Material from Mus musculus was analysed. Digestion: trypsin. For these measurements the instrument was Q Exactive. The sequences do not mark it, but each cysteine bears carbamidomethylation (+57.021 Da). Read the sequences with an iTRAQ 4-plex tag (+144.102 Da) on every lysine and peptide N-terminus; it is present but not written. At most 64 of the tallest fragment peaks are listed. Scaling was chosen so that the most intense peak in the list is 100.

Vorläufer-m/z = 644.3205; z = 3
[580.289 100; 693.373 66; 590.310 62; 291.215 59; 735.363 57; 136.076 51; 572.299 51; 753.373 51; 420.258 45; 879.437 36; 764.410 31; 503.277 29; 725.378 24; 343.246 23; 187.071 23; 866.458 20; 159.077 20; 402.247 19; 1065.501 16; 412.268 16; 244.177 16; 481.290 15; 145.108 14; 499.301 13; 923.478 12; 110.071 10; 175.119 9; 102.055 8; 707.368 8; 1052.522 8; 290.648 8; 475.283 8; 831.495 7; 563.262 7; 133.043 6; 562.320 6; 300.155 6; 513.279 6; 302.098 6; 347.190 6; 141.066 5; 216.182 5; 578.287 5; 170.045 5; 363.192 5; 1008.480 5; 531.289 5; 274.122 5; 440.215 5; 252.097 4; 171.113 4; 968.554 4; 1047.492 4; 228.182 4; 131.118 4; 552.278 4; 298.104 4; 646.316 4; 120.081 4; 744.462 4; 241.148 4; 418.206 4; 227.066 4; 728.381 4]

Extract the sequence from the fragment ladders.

The precursor, m/z 644.3205 with charge state 3+, has neutral mass 1929.940 Da.

For the y series, read from the C-terminus and start from water plus a proton (19.018):
y1 291.215: +272.197 = K(+144.10)
y2 420.258: +129.043 = E
y3 580.289: +160.031 = C(+57.02)
y4 693.373: +113.084 = L/I
y5 764.410: +71.037 = A
y6 879.437: +115.027 = possibly D
y7 1008.480: +129.043 = E
y8 1065.501: +57.021 = G
Last y ion to whole peptide (MH+): 865.45 = a gap (residues unknown)

b series (read from the N-terminus; start 1.007, a proton):
b1 244.177: +243.170 = V with the terminal +144.10
b2 343.246: +99.069 = V
b3 503.277: +160.031 = C(+57.02)
b4 590.310: +87.033 = S
b5 753.373: +163.063 = Y
b6 866.458: +113.085 = L/I
b7 923.478: +57.020 = G
b8 1052.522: +129.044 = E

Combined: VVCSYLGE[gap 115.027]ALCEK. These steps give only the mass of each gap. L = Leu or Ile.

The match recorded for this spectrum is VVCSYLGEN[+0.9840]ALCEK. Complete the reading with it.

N[+0.9840] accounts for the 115.027 gap (calc. 115.027).
The whole peptide comes to 1929.942 Da, against 1929.940 measured.

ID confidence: 99%
Fragment ions: {"imm E": 102.055, "imm C(cam)": 133.043, "imm Y": 136.076, "whole tag": 145.108, "int(GE-CO)": 159.077, "int(LG)": 171.113, "int(GE)": 187.071, "a1": 216.182, "b1": 244.177, "int(LC)": 274.122, "y3 2+": 290.648, "y1": 291.215, "int(LGE)": 300.155, "int(GEN[+0.9840])": 302.098, "b2": 343.246, "y4 2+": 347.190, "y2-H2O": 402.247, "y2": 420.258, "a3": 475.283, "b3": 503.277, "y3-NH3": 563.262, "b4-H2O": 572.299, "y3": 580.289, "b4": 590.310, "y4": 693.373, "a5": 725.378, "b5-H2O": 735.363, "b5": 753.373, "y5": 764.410, "b6": 866.458, "y6": 879.437, "b7": 923.478, "y7": 1008.480, "y8-H2O": 1047.492, "b8": 1052.522, "y8": 1065.501}